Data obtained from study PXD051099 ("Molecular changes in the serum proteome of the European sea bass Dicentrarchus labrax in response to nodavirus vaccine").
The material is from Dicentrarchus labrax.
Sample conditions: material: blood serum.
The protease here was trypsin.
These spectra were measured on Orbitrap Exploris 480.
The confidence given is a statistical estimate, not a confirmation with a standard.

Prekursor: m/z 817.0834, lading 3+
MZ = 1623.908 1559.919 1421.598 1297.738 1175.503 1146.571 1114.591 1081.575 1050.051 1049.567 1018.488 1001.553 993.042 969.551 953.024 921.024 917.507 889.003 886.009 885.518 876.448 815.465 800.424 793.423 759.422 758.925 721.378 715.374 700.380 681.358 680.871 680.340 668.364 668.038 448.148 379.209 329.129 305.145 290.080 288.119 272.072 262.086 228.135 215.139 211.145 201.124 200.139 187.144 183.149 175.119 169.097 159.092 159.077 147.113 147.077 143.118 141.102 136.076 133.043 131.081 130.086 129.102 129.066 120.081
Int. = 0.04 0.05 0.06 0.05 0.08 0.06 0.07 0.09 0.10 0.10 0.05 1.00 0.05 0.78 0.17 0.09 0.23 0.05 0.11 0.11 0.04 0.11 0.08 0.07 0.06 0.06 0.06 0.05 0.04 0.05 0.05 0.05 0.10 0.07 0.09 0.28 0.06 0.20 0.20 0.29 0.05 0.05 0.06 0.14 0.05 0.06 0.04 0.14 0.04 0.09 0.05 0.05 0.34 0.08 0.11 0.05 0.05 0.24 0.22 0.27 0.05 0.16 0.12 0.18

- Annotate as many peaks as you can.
  m/z 175.12: y1
m/z 379.21: y3
m/z 680.34: y6
m/z 793.42: y7
m/z 680.87: y12++
m/z 758.93: y13++
m/z 815.47: y14++
m/z 889.00: y15++
m/z 917.51: y16++
m/z 953.02: y17++
m/z 1001.55: y18++
m/z 1081.58: y19++
m/z 721.38: y19+++
m/z 159.08: b2
m/z 288.12: b3
m/z 448.15: b4
m/z 921.02: y17-CH4SO++
m/z 969.55: y18-CH4SO++
m/z 993.04: y18-NH3++
m/z 1049.57: y19-CH4SO++
m/z 876.45: b16-H2O++
m/z 131.08: a2
m/z 129.07: int(AG)
m/z 141.10: int(PA-CO)
m/z 169.10: int(PA)
m/z 183.15: int(PL-CO)
m/z 201.12: int(LS)
m/z 211.15: int(PL)
m/z 262.09: int(EC(+57.02)-CO)
m/z 272.07: int(EC(+57.02)-H2O)
m/z 290.08: int(EC(+57.02))
m/z 329.13: int(C(+57.02)PA)
m/z 120.08: Imm-F
m/z 133.04: Imm-C(cam)
m/z 759.42: y13++ M+1

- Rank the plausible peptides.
  SAEC(+57.02)PAGFIRPPLIM(+15.99)LSVDGFR (prob. 99%)